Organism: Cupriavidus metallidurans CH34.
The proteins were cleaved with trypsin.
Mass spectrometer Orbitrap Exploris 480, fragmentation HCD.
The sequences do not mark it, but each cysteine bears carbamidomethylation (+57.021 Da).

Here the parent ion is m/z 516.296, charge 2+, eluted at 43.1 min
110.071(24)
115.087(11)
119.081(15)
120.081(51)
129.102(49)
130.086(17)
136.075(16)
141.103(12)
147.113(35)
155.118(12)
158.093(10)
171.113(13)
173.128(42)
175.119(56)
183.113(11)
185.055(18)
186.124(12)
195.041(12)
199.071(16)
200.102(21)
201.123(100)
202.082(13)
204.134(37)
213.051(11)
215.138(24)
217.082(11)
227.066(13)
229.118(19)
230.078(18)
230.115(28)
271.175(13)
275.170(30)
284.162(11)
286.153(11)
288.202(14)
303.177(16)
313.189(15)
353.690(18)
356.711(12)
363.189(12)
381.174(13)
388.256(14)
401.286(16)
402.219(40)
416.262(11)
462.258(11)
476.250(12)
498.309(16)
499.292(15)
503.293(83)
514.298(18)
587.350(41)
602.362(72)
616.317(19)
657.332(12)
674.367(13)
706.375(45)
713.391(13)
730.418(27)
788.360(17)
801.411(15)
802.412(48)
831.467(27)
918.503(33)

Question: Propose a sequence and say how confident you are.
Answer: LSTQVSIAGR (99%)

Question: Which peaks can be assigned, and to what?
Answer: 158.093: y1-17, 173.128: a2, 175.119: y1, 183.113: b2-18, 201.123: b2, 284.162: b3-18, 286.153: y3-17, 303.177: y3, 356.711: y7-18^2, 416.262: y4, 503.293: y5, 602.362: y6, 713.391: y7-17, 730.418: y7, 831.467: y8, 918.503: y9

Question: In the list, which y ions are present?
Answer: y1, y3, y4, y5, y6, y7, y8 and y9.

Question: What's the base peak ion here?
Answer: The annotation at m/z 201.123 is b2, which stands for the first 2 residues (LS), charge 1+.